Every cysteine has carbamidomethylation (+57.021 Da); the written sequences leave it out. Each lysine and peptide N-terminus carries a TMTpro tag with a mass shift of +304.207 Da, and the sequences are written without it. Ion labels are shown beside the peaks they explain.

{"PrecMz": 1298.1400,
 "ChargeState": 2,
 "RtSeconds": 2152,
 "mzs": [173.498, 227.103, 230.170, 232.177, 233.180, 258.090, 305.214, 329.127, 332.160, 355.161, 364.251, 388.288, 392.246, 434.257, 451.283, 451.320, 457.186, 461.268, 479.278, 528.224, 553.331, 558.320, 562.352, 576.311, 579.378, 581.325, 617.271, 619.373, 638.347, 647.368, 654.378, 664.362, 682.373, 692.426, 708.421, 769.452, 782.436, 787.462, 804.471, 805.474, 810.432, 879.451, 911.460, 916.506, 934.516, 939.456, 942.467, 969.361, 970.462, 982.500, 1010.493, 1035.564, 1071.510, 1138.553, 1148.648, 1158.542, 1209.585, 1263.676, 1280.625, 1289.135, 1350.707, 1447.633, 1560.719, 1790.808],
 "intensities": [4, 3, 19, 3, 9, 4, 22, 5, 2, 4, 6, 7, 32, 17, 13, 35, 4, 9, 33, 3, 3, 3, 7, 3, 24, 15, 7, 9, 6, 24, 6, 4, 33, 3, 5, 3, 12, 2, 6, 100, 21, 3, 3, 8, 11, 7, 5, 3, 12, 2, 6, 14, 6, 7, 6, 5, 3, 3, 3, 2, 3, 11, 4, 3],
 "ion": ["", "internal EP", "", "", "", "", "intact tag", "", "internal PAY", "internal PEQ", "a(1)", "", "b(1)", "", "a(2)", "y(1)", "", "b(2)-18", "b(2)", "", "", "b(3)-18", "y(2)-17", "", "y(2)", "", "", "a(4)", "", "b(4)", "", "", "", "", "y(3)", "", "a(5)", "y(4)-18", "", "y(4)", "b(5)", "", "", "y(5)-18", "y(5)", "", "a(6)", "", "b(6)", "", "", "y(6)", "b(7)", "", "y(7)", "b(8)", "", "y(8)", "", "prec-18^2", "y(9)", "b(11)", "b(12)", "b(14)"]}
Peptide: SSPAYCTSSSDITEPEQK (0.99)
Modifications: only the fixed ones
Formula: C97[13C]14H177N23[15N]4O41S
Theoretical neutral mass: 2594.2667 Da
Precursor error: -0.5 ppm
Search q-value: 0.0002
Source protein: Ras/Rap GTPase-activating protein SynGAP (Syngap1, Q9QUH6)
Protein positions: 816-833
Organism: Rattus norvegicus
Observed mass: 2594.265 Da
Order not shown by the fragments: P3-A4

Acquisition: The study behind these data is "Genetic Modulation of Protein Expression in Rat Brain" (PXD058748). Derived from Rattus norvegicus. Conditions of this sample: material: whole brain. The sample was digested using trypsin. These are HCD spectra acquired on Orbitrap Fusion.